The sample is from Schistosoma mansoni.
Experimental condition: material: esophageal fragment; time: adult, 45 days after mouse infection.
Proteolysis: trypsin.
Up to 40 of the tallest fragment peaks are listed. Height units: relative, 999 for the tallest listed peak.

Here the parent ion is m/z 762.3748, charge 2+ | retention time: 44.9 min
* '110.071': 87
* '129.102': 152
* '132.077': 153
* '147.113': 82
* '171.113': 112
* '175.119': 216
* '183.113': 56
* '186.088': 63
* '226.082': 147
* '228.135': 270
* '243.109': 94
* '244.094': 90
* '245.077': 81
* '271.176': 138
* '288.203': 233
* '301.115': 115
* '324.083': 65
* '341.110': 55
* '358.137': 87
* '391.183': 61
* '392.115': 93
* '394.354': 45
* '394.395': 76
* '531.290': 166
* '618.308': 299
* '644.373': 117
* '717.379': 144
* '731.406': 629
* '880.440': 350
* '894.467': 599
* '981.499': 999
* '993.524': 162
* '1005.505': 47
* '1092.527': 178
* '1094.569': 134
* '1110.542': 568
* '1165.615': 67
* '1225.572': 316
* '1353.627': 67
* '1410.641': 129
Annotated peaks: 175.12 is y1 +R, 288.20 is y2 +I, 531.29 is y4 +NE, 644.37 is y5 +I, 731.41 is y6 +S, 894.47 is y7 +Y, 981.50 is y8 +S, 1110.54 is y9 +E, 1225.57 is y10 +D, 1353.63 is y12 +GA, 1410.64 is y13 +G, 171.11 is b2 +LG, 228.14 is b3 +G, 271.18 is y2-17, 1092.53 is y9-18, 186.09 is int GGA, 226.08 is int NE-18, 244.09 is int NE, 245.08 is int DE, 301.12 is int GGAD
Potential peptides: {"LGGADESYSINEIR": "near certain"}
PTMs: none | Formula: C64H102N18O25 | Mass error: +5.7 ppm | Share of listed intensity explained: 69% | Cleavages seen: 12 of 13 | Observed mass: 1522.735 Da